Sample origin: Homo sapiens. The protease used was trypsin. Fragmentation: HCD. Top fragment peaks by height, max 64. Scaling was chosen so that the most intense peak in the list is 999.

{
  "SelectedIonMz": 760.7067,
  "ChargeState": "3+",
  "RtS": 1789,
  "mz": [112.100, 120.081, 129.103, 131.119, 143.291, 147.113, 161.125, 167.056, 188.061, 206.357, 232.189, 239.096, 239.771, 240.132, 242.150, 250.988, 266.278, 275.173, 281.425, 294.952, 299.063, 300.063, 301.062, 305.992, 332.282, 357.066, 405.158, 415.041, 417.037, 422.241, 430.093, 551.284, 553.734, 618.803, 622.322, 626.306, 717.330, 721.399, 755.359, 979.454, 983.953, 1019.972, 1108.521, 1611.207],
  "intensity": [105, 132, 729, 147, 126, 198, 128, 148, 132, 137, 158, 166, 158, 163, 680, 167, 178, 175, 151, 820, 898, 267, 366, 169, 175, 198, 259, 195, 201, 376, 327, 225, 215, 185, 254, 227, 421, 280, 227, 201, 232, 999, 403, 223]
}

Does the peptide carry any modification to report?
Yes, the peptide is modified: deamidation on Q13.

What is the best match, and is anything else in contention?
1. IQAKEESEEKEEQ[Deamidated]VAEFQK, probability 99%

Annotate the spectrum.
imm. F = 120.081, y_1-H2O = 129.103, y_1 = 147.113, b_2 = 242.150, y_2 = 275.173, y_3 = 422.241, y_4 = 551.284, y_5 = 622.322, y_17++ = 1019.972, y_9 = 1108.521